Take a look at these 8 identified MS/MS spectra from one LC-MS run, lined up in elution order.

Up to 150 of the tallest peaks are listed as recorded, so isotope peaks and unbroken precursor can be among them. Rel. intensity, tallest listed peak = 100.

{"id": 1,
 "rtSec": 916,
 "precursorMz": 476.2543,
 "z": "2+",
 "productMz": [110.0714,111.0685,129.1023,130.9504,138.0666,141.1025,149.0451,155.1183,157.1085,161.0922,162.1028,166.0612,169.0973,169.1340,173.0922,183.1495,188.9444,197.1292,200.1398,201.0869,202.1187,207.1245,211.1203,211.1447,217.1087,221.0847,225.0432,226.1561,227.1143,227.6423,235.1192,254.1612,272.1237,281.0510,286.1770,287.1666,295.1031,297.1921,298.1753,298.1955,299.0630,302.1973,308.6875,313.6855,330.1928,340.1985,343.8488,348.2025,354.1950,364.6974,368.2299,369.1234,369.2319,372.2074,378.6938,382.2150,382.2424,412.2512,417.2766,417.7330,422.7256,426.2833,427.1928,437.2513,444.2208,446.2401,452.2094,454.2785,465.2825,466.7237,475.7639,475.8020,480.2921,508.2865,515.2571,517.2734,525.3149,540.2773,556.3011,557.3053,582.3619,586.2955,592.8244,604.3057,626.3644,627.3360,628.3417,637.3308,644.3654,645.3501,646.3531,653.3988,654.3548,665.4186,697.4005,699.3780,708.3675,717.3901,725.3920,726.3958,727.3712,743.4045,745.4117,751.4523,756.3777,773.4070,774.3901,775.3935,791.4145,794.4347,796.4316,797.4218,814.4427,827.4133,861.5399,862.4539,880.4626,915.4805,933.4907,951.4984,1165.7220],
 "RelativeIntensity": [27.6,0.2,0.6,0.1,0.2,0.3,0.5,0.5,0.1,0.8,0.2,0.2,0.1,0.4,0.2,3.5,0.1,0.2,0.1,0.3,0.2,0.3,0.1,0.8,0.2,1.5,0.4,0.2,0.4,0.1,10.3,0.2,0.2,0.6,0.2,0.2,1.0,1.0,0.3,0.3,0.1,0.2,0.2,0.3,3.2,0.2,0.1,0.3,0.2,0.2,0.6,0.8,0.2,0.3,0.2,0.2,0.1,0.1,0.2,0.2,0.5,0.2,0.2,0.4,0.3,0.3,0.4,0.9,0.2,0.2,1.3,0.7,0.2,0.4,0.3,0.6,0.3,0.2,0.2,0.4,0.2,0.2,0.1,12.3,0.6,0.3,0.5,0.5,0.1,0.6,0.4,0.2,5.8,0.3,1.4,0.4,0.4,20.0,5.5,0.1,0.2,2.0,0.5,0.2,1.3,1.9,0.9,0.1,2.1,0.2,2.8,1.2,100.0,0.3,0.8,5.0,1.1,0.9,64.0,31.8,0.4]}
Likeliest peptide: HPLSRAEAA
ID confidence: 99%
Calculated mass: 950.4934 Da; Precursor mass error: +0.7 ppm; Measured neutral mass: 950.494 Da
Fragment annotation: y8+ (814.4427); p+ (951.4984); imm. H (110.0714); y7+ (717.3901); y6+ (604.3057); b2+ (235.1192); int PLSRAE (654.3548); b8+ (862.4539); int PL-CO (183.1495); b3-H2O+ (330.1928); y8-H2O+ (796.4316); b7+ (791.4145); b7-H2O+ (773.4070); y8-NH3+ (797.4218); b7-NH3+ (774.3901); int PLSR (454.2785); y2+ (161.0922); int PL (211.1447); y5+ (517.2734); b6-NH3+ (645.3501); b8-H2O++ (422.7256); y7-H2O+ (699.3780); b6-NH3+ isotope (646.3531); int PLSRA (525.3149); b3+ (348.2025); int SRAE (444.2208); a2+ (207.1245); int AE (201.0869); int PLS (298.1753); b2-H2O+ (217.1087); y6-H2O+ (586.2955); b5-H2O++ (287.1666); y3-H2O+ (272.1237); int AE-CO (173.0922); b6-H2O+ (644.3654); b7-NH3+ isotope (775.3935)
Probably mixed in: AKPAPAKPVA, charge 2, m/z 475.30; its peaks: b2+ (200.1398); y3+ (286.1770); b3+ (297.1921); b4+ (368.2299); b5+ (465.2825); y6+ (582.3619); y7+ (653.3988)

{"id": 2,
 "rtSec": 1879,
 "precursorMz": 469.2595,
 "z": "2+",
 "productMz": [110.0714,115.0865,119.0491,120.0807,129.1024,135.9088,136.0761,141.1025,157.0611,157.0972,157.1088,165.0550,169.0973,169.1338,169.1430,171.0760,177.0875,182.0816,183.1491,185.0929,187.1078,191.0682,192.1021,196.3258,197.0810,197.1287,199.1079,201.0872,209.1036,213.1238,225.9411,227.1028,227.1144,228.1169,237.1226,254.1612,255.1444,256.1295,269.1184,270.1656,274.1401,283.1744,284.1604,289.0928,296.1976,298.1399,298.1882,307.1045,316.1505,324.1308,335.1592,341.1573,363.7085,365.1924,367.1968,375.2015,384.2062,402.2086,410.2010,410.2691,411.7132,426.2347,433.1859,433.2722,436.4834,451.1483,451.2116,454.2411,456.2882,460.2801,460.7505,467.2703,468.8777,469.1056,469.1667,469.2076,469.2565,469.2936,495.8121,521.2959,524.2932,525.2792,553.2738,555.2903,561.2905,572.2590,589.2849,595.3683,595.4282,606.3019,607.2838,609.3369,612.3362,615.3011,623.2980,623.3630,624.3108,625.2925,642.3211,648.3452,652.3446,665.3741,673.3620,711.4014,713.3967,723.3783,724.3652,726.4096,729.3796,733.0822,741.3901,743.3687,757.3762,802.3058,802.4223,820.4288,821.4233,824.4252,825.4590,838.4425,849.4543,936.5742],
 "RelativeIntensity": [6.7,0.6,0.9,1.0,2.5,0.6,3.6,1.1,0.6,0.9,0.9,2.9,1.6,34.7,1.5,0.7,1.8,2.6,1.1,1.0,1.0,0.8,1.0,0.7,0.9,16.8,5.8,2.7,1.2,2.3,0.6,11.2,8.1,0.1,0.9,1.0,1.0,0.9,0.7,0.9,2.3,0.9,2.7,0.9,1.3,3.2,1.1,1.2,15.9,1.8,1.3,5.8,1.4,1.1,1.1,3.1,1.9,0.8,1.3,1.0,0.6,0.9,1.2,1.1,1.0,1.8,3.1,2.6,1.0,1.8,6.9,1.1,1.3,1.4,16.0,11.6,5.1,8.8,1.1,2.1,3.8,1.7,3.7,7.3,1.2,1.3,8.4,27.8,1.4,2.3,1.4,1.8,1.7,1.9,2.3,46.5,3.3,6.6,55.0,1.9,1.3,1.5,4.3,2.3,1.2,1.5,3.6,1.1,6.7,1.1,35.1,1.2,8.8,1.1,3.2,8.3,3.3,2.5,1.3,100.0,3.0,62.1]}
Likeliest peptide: VPVSTINHA
ID confidence: 99%
Calculated mass: 936.5029 Da; Precursor mass error: +1.7 ppm; Measured neutral mass: 936.504 Da
Fragment annotation: y8+ (838.4425); y6+ (642.3211); y7+ (741.3901); a2+ (169.1338); b2+ (197.1287); y8-H2O+ (820.4288); y2+ (227.1144); y5+ (555.2903); p-NH3++ (460.7505); imm. H (110.0714); y6-NH3+ (625.2925); y3+ (341.1573); p++ (469.2565); y7-NH3+ (724.3652); y6-H2O+ (624.3108); int PVS (284.1604); y4+ (454.2411); b7+ (711.4014); y3-NH3+ (324.1308); int PVSTIN (612.3362); int VS-H2O (169.0973); y7-H2O+ (723.3783); b3+ (296.1976); y2-H2O+ (209.1036); int INH (365.1924); int VS (187.1078); y2+ isotope (228.1169)

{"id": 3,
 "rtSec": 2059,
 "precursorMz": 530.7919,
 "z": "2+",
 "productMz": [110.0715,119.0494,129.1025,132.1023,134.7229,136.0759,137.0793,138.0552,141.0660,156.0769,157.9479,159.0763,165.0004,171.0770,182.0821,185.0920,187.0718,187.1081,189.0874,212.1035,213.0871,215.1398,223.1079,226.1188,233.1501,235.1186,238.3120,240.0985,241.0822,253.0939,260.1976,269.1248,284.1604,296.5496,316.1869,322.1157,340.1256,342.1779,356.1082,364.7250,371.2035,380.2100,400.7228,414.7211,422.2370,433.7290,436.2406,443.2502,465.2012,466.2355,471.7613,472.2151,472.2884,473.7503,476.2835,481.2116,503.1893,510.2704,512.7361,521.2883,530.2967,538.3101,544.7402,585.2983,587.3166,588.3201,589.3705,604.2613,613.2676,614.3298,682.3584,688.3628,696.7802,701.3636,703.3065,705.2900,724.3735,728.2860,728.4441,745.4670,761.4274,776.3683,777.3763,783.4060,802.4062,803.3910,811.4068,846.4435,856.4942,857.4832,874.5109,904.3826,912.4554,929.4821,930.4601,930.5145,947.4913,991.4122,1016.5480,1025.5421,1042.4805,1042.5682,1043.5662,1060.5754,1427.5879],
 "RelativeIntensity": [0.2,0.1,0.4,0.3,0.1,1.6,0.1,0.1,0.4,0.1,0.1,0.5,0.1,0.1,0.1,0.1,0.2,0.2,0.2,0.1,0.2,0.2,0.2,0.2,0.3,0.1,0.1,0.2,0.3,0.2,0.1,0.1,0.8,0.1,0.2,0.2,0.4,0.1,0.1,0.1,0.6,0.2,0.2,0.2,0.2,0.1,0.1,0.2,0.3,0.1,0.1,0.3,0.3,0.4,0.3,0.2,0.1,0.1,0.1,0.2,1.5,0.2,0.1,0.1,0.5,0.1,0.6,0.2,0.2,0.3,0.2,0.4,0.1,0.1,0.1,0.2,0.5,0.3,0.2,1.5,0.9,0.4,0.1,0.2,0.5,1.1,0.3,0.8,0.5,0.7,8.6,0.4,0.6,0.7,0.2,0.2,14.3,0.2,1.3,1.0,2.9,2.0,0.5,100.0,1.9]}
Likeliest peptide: GEERLRSTI
ID confidence: 90%
Calculated mass: 1059.5673 Da; Precursor mass error: +1.9 ppm; Measured neutral mass: 1059.569 Da
Fragment annotation: p+ (1060.5754); y7+ (874.5109); y6+ (745.4670); b8+ (929.4821); y7-NH3+ (857.4832); y5+ (589.3705); b6++ (371.2035); b8-NH3+ (912.4554); y7-H2O+ (856.4942); b6-NH3+ (724.3735); a2+ (159.0763); y4+ (476.2835); y1+ (132.1023); b4+ (472.2151); y2+ (233.1501); b7-NH3+ (811.4068); y6-NH3+ (728.4441); b2+ (187.0718); b7++ (414.7211); y2-H2O+ (215.1398); b5+ (585.2983); y6-NH3++ (364.7250)
Probably mixed in: QEDTDRPSI, charge 2, m/z 530.75; its peaks: y3+ (316.1869); y4+ (472.2884); y5+ (587.3166); y6+ (688.3628); y7+ (803.3910)

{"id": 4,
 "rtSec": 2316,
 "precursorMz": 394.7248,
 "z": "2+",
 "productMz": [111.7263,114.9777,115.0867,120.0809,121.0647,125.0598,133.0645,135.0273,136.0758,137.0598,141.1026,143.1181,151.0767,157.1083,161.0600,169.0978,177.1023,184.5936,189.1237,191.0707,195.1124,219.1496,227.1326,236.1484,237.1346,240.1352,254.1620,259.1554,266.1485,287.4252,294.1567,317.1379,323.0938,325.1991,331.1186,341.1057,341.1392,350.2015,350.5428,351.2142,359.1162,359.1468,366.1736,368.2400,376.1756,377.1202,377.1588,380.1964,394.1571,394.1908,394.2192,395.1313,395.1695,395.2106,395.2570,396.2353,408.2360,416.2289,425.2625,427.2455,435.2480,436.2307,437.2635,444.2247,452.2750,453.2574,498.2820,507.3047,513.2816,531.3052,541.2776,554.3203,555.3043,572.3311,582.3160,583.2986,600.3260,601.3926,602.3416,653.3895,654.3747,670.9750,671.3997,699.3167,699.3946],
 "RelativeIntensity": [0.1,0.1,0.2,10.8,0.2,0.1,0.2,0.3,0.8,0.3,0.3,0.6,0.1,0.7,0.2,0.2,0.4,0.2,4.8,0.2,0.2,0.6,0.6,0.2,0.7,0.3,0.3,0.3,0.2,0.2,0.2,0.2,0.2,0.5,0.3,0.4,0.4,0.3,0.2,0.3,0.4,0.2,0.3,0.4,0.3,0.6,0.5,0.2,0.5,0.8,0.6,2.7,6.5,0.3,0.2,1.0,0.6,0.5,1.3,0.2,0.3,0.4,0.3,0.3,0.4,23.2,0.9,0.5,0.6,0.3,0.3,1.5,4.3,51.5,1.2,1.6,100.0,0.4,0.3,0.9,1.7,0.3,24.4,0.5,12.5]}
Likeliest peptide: RPAAGFVA
ID confidence: 90%
Calculated mass: 787.4341 Da; Precursor mass error: +1.2 ppm; Measured neutral mass: 787.435 Da
Fragment annotation: b6+ (600.3260); a6+ (572.3311); a7+ (671.3997); b5+ (453.2574); b7+ (699.3946); imm. F (120.0809); y2+ (189.1237); b6-NH3+ (583.2986); a5+ (425.2625); b6-H2O+ (582.3160); b2-NH3+ (237.1346); b5++ (227.1326); b3+ (325.1991); b5-NH3+ (436.2307); int PA-CO (141.1026); b2+ (254.1620); b5-H2O+ (435.2480); int PAAGF (444.2247); int PAA (240.1352); b7++ (350.2015); b2-H2O+ (236.1484); int PA (169.0978)

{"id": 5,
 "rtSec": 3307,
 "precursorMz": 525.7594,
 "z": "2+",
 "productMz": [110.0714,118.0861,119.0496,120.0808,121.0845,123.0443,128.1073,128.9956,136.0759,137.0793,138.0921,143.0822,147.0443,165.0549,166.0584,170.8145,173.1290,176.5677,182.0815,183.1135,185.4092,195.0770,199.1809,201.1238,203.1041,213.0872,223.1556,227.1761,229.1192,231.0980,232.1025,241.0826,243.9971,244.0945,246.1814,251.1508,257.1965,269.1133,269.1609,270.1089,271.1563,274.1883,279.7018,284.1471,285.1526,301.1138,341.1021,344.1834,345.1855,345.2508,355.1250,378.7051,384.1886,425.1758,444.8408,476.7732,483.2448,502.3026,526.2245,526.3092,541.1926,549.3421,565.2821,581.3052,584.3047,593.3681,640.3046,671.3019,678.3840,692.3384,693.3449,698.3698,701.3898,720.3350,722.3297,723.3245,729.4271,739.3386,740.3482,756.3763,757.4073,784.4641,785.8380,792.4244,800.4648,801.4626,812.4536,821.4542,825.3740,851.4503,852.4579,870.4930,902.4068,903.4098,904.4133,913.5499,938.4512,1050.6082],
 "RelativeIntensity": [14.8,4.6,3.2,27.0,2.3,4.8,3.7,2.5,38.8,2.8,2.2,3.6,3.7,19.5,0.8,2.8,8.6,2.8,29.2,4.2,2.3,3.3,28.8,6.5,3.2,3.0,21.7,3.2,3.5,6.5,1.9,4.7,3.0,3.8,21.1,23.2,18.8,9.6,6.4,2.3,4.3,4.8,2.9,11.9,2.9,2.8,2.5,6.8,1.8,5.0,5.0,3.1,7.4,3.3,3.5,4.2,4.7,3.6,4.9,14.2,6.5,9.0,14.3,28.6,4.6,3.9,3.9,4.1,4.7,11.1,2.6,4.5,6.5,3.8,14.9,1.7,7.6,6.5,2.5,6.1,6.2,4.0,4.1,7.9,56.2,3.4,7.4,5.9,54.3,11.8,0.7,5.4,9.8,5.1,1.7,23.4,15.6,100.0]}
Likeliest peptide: EENEGFVKV
ID confidence: 90%
Calculated mass: 1049.5029 Da; Precursor mass error: +1.2 ppm; Measured neutral mass: 1049.504 Da
Fragment annotation: imm. F (120.0808); y2+ (246.1814); y5+ (549.3421); y7+ (792.4244); b5-H2O+ (541.1926); a2+ (231.0980); b3-H2O+ (355.1250); y3+ (345.2508); b2-H2O+ (241.0826); y6+ (678.3840); y1+ (118.0861); imm. F isotope (121.0845); a2+ isotope (232.1025)
Probably mixed in: HLANIVERV, charge 2, m/z 525.81; its peaks: b2+ (251.1508); y2+ (274.1883); y4+ (502.3026); y6+ (729.4271); y7+ (800.4648); y8+ (913.5499)

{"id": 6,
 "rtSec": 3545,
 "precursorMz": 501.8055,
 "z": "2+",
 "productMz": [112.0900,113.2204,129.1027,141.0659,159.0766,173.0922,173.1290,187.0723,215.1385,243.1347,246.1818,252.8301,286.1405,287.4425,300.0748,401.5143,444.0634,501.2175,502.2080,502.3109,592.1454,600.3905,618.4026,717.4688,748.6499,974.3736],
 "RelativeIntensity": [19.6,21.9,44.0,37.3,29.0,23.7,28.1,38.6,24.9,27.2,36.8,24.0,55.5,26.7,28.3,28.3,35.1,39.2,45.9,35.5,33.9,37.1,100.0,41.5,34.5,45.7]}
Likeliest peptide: GEVVLKMKV
ID confidence: 99%
Calculated mass: 1001.5943 Da; Precursor mass error: +2.1 ppm; Measured neutral mass: 1001.596 Da
Fragment annotation: y5+ (618.4026); b3+ (286.1405); y6+ (717.4688); b2+ (187.0723); y2+ (246.1818); a2+ (159.0766)

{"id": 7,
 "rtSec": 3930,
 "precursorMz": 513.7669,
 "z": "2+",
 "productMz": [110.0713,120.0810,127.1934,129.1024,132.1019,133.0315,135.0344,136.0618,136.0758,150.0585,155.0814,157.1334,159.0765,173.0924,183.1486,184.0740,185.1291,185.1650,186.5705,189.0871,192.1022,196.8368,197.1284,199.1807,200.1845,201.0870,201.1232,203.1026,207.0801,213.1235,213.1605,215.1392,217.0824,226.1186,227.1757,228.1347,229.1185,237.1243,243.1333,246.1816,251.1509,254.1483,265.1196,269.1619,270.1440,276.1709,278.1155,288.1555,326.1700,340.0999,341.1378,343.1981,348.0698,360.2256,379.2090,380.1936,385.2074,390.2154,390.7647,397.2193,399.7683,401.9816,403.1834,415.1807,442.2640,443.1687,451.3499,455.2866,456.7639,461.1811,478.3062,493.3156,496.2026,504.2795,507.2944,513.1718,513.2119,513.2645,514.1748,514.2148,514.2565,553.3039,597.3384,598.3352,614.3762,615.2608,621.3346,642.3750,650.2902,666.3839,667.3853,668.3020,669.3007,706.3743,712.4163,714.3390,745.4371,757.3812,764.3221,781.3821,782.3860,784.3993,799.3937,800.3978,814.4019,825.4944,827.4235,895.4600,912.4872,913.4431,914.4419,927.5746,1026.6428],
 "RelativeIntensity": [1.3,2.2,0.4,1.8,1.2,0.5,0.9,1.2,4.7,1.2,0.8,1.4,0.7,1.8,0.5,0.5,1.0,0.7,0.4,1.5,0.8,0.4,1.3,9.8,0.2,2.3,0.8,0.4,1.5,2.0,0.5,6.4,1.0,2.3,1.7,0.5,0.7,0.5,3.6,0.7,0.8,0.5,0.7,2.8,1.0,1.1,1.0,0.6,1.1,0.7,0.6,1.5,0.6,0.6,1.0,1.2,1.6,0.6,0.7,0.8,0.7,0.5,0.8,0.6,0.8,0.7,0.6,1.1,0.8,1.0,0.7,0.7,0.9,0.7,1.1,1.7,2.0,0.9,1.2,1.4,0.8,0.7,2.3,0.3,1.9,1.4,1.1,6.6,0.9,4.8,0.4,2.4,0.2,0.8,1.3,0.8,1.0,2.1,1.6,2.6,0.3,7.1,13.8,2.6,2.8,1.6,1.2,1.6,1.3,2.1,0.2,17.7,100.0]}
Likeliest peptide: LEYNFNKV
ID confidence: 90%
Calculated mass: 1025.5182 Da; Precursor mass error: +1.0 ppm; Measured neutral mass: 1025.519 Da
Fragment annotation: y6+ (784.3993); a2+ (215.1392); imm. Y (136.0758); b2+ (243.1333); imm. F (120.0810); y7+ (913.4431); b6-NH3+ (764.3221); y3-NH3+ (343.1981); y5+ (621.3346); y4+ (507.2944); b5-NH3+ (650.2902); y2+ (246.1816); y3+ (360.2256); y4++ (254.1483); y7+ isotope (914.4419)

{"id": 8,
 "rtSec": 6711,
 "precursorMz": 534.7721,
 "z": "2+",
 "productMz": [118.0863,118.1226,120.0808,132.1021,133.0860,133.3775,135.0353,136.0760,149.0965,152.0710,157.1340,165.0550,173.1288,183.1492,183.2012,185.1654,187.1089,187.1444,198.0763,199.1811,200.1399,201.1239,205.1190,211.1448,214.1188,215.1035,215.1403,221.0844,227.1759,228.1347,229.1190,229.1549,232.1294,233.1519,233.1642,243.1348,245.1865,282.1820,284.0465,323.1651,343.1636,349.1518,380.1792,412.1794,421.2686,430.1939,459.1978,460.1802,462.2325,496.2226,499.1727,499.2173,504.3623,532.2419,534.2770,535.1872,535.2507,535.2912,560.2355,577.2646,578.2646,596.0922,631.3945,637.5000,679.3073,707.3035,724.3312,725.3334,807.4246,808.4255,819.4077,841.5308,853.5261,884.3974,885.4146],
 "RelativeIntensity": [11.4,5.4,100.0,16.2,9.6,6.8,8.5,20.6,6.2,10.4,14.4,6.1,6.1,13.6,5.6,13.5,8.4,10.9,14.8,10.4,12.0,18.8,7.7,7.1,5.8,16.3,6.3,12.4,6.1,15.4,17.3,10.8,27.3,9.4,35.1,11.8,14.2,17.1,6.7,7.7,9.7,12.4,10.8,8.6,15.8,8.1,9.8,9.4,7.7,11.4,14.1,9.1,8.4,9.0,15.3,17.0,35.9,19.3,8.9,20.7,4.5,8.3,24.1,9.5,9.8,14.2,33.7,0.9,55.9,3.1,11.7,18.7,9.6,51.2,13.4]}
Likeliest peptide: VENSFFLNV
ID confidence: 99%
Calculated mass: 1067.5288 Da; Precursor mass error: +0.8 ppm; Measured neutral mass: 1067.530 Da
Fragment annotation: imm. F (120.0808); b6+ (724.3312); y2+ (232.1294); b5+ (577.2646); a2+ (201.1239); b2+ (229.1190); y2-NH3+ (215.1035); b6-NH3+ (707.3035); int NSF (349.1518); b7-H2O+ (819.4077); int NSFF (496.2226); y1+ (118.0863); b3+ (343.1636); b5-NH3+ (560.2355); b4-H2O+ (412.1794); b4+ (430.1939); y2-H2O+ (214.1188); b5+ isotope (578.2646); b6+ isotope (725.3334)

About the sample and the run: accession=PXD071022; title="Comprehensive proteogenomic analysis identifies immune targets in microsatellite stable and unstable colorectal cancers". Material from Homo sapiens was analysed. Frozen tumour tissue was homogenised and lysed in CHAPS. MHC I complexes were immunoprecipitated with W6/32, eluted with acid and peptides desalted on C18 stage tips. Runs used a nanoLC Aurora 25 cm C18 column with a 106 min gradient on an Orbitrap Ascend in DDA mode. Recorded for this sample: material: primary tumor tissue (large intestine); clinical group: mucinous adenocarcinoma; extract: HLA class I peptides (W6/32 immunoprecipitation). The experiment did not involve protease digestion of the sample. For these measurements the instrument was Orbitrap Ascend.